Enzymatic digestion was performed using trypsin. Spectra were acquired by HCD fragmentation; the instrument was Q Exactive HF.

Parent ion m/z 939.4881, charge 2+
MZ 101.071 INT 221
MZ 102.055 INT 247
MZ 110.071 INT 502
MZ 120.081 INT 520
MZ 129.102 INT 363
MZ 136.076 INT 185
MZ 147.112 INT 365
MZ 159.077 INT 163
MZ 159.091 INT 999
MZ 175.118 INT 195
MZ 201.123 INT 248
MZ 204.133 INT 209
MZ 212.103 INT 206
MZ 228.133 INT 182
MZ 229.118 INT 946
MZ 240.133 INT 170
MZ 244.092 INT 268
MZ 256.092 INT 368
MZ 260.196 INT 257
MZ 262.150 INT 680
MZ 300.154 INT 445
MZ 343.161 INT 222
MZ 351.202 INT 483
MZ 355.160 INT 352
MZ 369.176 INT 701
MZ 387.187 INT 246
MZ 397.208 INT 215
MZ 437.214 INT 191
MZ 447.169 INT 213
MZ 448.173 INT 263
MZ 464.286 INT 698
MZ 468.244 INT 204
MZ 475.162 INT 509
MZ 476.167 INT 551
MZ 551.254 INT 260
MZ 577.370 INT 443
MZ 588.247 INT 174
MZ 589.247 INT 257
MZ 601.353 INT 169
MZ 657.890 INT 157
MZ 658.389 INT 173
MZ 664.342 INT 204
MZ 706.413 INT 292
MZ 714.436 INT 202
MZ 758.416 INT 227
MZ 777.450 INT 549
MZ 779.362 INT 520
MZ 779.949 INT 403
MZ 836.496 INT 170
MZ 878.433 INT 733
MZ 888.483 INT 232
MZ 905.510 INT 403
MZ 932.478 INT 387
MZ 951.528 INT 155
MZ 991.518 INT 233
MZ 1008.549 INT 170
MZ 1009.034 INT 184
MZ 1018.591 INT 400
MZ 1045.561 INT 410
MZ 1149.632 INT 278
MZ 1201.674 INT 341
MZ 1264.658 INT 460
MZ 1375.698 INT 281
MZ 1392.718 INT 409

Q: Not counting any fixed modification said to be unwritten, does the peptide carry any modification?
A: Negative.

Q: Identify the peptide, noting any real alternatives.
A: LDASVQDMLQAELGFLK (99%)

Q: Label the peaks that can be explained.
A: 147.112 (y1); 260.196 (y2); 464.286 (y4); 577.370 (y5); 706.413 (y6); 777.450 (y7); 905.510 (y8); 1018.591 (y9); 1149.632 (y10); 1264.658 (y11); 1392.718 (y12); 229.118 (b2); 300.154 (b3); 387.187 (b4); 129.102 (y1-H2O); 888.483 (y8-NH3); 1375.698 (y12-NH3); 369.176 (b4-H2O); 468.244 (b5-H2O); 201.123 (a2); 343.161 (VQD internal); 101.071 (Imm-Q); 102.055 (Imm-E); 120.081 (Imm-F)

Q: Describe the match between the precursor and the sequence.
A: The calculated m/z is 939.4875, so the error is +0.6 ppm.

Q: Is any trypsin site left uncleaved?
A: Zero missed sites.